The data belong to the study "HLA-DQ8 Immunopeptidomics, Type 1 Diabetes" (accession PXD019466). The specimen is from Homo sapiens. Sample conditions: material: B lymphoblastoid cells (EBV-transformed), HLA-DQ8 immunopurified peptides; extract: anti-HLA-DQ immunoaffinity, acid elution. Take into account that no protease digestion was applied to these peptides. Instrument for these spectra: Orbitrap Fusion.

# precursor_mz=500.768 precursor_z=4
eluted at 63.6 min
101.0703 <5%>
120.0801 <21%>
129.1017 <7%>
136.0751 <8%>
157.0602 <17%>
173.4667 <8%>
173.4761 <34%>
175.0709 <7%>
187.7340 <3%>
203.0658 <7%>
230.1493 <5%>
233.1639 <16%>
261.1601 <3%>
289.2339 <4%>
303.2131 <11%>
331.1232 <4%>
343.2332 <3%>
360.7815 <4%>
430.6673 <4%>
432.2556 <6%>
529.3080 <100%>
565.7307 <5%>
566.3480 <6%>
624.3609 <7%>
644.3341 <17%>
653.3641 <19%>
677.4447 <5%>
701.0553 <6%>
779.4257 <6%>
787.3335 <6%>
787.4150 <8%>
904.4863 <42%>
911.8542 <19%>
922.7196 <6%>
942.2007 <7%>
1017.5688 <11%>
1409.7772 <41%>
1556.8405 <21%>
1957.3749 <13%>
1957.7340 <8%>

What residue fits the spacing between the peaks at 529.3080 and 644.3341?
The gap equals 115.0261 and corresponds to aspartate (D), which has a residue mass of 115.0269.

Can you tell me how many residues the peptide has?
16 residues in total.

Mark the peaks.
101.0703 -> immonium Q, 120.0801 -> immonium F, 136.0751 -> immonium Y, 175.0709 -> a2, 203.0658 -> b2, 230.1493 -> TK internal, 233.1639 -> LF-28 internal, 261.1601 -> LF internal, 303.2131 -> y2, 331.1232 -> b3, 343.2332 -> TKI internal, 432.2556 -> y3, 529.3080 -> y4, 644.3341 -> y5, 904.4863 -> y7, 1017.5688 -> y8, 1409.7772 -> y11, 1556.8405 -> y12

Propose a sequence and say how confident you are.
SDQLFYTKIFLDPEKR
Confidence: secure

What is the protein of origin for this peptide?
Procollagen-lysine,2-oxoglutarate 5-dioxygenase 1 (PLOD1, Q02809), residues 178 to 193.

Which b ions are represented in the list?
b2 and b3.